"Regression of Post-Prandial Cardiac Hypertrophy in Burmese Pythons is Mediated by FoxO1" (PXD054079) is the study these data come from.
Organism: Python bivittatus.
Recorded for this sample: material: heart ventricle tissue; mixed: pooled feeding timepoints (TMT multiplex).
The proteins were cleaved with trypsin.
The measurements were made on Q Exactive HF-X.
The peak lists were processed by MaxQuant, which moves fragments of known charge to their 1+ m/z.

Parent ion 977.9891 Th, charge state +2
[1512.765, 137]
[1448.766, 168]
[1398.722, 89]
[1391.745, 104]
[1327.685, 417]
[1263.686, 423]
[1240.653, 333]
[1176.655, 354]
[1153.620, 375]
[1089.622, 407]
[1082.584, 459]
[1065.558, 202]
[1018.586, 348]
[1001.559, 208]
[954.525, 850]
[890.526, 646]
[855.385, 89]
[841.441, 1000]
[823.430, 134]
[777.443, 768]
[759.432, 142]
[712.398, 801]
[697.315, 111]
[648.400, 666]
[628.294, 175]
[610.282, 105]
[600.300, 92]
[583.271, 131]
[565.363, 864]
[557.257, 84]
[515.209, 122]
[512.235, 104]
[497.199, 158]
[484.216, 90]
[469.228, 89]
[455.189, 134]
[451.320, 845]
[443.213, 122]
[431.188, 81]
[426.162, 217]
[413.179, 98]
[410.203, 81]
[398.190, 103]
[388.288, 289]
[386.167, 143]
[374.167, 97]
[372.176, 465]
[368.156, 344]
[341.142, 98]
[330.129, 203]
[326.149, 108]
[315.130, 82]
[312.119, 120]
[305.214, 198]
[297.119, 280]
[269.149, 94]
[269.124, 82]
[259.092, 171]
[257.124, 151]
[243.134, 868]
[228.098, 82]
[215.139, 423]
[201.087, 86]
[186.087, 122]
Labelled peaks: 451.320 [y1 +K(+304.21)]; 565.363 [y2 +N]; 712.398 [y3 +M(+15.99)]; 841.441 [y4 +E]; 954.525 [y5 +L]; 1082.584 [y6 +Q]; 1153.620 [y7 +A]; 1240.653 [y8 +S]; 1327.685 [y9 +S]; 1398.722 [y10 +A]; 1512.765 [y12 +GG]; 243.134 [b2 +LE]; 372.176 [b3 +E]; 443.213 [b4 +A]; 557.257 [b6 +GG]; 628.294 [b7 +A]; 648.400 [y3-CH4SO]; 777.443 [y4-CH4SO]; 823.430 [y4-H2O]; 890.526 [y5-CH4SO]; 1018.586 [y6-CH4SO]; 1065.558 [y6-NH3]; 1089.622 [y7-CH4SO]; 1176.655 [y8-CH4SO]; 1263.686 [y9-CH4SO]; 1391.745 [y11-CH4SO]; 1448.766 [y12-CH4SO]; 610.282 [b7-H2O]; 697.315 [b8-H2O]; 855.385 [b10-H2O]; 215.139 [a2]; 600.300 [a7]; 186.087 [int(AGG)]; 201.087 [int(EA)]; 257.124 [int(AGGA)]; 259.092 [int(EE)]; 312.119 [int(EEA-H2O)]; 315.130 [int(EAGG)]; 330.129 [int(EEA)]; 374.167 [int(SSAQ)]; 305.214 [whole tag]
Sequence: LEEAGGASSAQLEM(+15.99)NK(+304.21)
Confidence: 99%
Elemental formula: C74[13C]7H136N20[15N]2O31S
Precursor error: -0.1 ppm
Bond coverage: 13 of 15
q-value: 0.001
Organism: Python bivittatus
Precursor neutral mass: 1953.964 Da
Order not fixed by the main ion series: L1-E2